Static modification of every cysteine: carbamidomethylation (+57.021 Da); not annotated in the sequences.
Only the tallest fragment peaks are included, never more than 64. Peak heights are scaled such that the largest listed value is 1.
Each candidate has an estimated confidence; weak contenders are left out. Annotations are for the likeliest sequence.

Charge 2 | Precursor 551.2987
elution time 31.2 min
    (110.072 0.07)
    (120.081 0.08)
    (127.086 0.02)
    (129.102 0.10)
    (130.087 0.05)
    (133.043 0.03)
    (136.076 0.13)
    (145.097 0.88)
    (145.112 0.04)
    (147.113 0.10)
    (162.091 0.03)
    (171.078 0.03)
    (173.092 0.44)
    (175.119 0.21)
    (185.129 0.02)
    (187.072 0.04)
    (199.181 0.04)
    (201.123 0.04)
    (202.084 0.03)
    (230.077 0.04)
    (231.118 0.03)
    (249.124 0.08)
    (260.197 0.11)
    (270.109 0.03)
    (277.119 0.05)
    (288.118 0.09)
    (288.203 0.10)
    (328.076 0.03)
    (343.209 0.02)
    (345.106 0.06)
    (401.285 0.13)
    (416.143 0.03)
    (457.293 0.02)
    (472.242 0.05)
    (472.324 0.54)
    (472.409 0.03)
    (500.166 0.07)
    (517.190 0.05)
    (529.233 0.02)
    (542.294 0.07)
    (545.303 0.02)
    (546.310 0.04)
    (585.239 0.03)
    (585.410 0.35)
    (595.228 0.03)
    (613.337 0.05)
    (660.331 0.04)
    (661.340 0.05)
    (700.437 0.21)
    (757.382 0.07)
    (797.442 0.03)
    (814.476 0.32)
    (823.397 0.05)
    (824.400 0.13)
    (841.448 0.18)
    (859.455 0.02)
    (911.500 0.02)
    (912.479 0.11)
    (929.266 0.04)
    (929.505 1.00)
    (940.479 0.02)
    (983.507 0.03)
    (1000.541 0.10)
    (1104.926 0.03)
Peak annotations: a_2 = 145.097, b_2 = 173.092, y_1 = 175.119, int IA = 185.129, int AD = 187.072, int DN-CO = 202.084, int DN = 230.077, b_3-H2O = 270.109, b_3 = 288.118, y_2 = 288.203, int DND = 345.106, y_3 = 401.285, int ADND = 416.143, y_4 = 472.324, b_5-NH3 = 500.166, b_5 = 517.190, p-H2O++ = 542.294, y_5 = 585.410, y_6 = 700.437, y_7-NH3 = 797.442, y_7 = 814.476, y_8-H2O = 911.500, y_8-NH3 = 912.479, y_8 = 929.505, y_9-NH3 = 983.507, y_9 = 1000.541
Plausible peptides:
#1 TADNDIALLR (99%)
Modifications: none
Elemental formula: C46H80N14O17
Error: +0.2 ppm
Backbone bonds with an ion: 9 of 9
Protein: Coagulation factor VII (F7, A0A2U9AV91)
Residues: 280-289
Species: Scophthalmus maximus
Neutral mass: 1100.583 Da
Residues whose order the peaks leave open: none

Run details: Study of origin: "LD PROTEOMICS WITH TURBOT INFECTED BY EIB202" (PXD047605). Species: Scophthalmus maximus. Sample conditions: material: liver lipid droplets; time: 48 hours post-injection; treatment: PBS injection (control). Proteolytic enzyme: trypsin. Acquisition details: instrument Q Exactive HF, fragmentation HCD.